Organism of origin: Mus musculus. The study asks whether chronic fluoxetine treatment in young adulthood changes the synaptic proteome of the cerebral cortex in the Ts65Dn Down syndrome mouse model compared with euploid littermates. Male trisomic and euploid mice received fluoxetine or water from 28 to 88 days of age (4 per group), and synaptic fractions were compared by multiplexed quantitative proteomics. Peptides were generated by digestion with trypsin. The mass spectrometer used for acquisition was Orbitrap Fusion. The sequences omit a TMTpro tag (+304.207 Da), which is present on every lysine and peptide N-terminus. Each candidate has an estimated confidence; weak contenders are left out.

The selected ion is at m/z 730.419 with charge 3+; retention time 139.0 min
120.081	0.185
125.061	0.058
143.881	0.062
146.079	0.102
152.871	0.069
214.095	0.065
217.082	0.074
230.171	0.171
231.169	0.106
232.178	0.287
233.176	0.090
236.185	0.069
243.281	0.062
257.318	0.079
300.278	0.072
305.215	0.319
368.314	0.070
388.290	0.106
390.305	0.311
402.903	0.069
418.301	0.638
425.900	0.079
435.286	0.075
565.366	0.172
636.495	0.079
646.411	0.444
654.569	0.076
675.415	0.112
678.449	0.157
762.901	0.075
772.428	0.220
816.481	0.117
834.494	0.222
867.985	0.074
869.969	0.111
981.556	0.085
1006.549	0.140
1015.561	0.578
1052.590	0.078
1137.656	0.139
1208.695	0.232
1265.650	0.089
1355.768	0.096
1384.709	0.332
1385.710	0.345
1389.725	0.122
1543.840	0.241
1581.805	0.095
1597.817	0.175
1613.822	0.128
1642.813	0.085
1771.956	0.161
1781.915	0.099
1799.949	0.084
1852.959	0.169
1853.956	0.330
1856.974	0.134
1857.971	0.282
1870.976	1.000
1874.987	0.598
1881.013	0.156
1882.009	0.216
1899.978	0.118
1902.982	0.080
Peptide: LLDTSFASSERLNK (confidence 99%)
Modifications: only the fixed ones
Chemical formula: C84[13C]14H163N21[15N]4O30
Calculated mass: 2188.2349 Da
Bond coverage: 8 of 13
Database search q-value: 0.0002
Source protein: Protein bassoon (Bsn, O88737)
Position in protein: 2815-2828
Species: Mus musculus
Neutral mass: 2188.235 Da
Stretches of unproven order: L2-D3, T4-S5, S8-R11
Peak annotations:
120.081	0.185 = imm(F)
125.061	0.058 = ?
143.881	0.062 = ?
146.079	0.102 = ?
152.871	0.069 = ?
214.095	0.065 = ?
217.082	0.074 = ?
230.171	0.171 = ?
231.169	0.106 = ?
232.178	0.287 = ?
233.176	0.090 = ?
236.185	0.069 = ?
243.281	0.062 = ?
257.318	0.079 = ?
300.278	0.072 = ?
305.215	0.319 = intact tag
368.314	0.070 = ?
388.290	0.106 = ?
390.305	0.311 = a1
402.903	0.069 = ?
418.301	0.638 = b1
425.900	0.079 = ?
435.286	0.075 = ?
565.366	0.172 = y2
636.495	0.079 = ?
646.411	0.444 = b3
654.569	0.076 = ?
675.415	0.112 = ?
678.449	0.157 = y3
762.901	0.075 = ?
772.428	0.220 = y11 2+
816.481	0.117 = b5-H2O
834.494	0.222 = b5
867.985	0.074 = ?
869.969	0.111 = b13 2+
981.556	0.085 = b6
1006.549	0.140 = ?
1015.561	0.578 = ?
1052.590	0.078 = b7
1137.656	0.139 = y7
1208.695	0.232 = y8
1265.650	0.089 = ?
1355.768	0.096 = y9
1384.709	0.332 = ?
1385.710	0.345 = ?
1389.725	0.122 = ?
1543.840	0.241 = y11
1581.805	0.095 = ?
1597.817	0.175 = ?
1613.822	0.128 = ?
1642.813	0.085 = ?
1771.956	0.161 = y13
1781.915	0.099 = ?
1799.949	0.084 = ?
1852.959	0.169 = ?
1853.956	0.330 = ?
1856.974	0.134 = ?
1857.971	0.282 = ?
1870.976	1.000 = ?
1874.987	0.598 = ?
1881.013	0.156 = ?
1882.009	0.216 = ?
1899.978	0.118 = ?
1902.982	0.080 = ?